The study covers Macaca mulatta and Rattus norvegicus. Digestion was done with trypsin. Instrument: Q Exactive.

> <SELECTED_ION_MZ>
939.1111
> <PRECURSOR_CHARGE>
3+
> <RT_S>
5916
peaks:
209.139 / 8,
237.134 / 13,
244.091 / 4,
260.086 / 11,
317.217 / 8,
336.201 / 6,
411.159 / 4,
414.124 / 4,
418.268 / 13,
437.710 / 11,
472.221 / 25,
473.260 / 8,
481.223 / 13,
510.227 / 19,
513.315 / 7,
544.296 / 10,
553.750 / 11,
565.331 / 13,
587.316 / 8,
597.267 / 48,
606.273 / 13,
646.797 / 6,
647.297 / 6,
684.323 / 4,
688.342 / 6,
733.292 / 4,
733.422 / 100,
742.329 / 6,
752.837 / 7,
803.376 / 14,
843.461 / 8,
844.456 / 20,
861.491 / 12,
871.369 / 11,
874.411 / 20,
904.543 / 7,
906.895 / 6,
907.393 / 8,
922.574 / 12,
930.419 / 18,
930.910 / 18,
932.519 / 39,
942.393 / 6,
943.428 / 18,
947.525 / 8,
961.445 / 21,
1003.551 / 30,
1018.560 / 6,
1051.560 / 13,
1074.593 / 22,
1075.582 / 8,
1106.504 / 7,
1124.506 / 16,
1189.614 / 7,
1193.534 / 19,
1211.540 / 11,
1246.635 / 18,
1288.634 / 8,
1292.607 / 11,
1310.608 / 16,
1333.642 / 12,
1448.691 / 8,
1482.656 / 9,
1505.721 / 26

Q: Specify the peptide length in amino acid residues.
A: It has 29 residues.

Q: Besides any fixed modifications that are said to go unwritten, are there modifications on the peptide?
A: The answer is no.

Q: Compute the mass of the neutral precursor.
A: The m/z less the proton mass (1.00728), all multiplied by 3, is 2814.311 Da.

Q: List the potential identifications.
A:
#1 HVVHASGDASYSVGDSGDAAAQPAFTGIK | confident, 99%

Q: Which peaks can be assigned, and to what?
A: a2+ = 209.14; b2+ = 237.13; internal GDA = 244.09; internal SGD = 260.09; y3+ = 317.22; b3+ = 336.20; y4+ = 418.27; b9++ = 437.71; b10-H2O++ = 472.22; b4+ = 473.26; b10++ = 481.22; b5+ = 544.30; b11-H2O++ = 553.75; y5+ = 565.33; internal PAFTGI = 587.32; b12-H2O++ = 597.27; b12++ = 606.27; b13-H2O++ = 646.80; b13-H2O++ M+1 = 647.30; b14++ = 684.32; b7+ = 688.34; y7+ = 733.42; b8+ = 803.38; y8-H2O+ = 843.46; y8-NH3+ = 844.46; y8+ = 861.49; b18++ = 871.37; b9+ = 874.41; b19++ = 906.90; b19++ M+1 = 907.39; y9+ = 932.52; b10-H2O+ = 943.43; b10+ = 961.45; y10+ = 1003.55; y11+ = 1074.59; b11-H2O+ = 1106.50; b11+ = 1124.51; y12+ = 1189.61; b12-H2O+ = 1193.53; b12+ = 1211.54; y13+ = 1246.64; b13-H2O+ = 1292.61; b13+ = 1310.61; y15+ = 1448.69; b15+ = 1482.66; y16+ = 1505.72

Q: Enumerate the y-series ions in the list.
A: y3, y4, y5, y7, y8, y9, y10, y11, y12, y13, y15 and y16.

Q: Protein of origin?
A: Erythrocyte membrane protein band 4.1 like 3 (EPB41L3, A0A5F7ZP96, Macaca mulatta), residues 1327 to 1355; the same sequence is also encoded elsewhere (other genes: 1).

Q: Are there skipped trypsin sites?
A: Count: 0.

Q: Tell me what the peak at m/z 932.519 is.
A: m/z 932.519 is labelled y9+, which refers to the last 9 residues (AQPAFTGIK), charge 1+.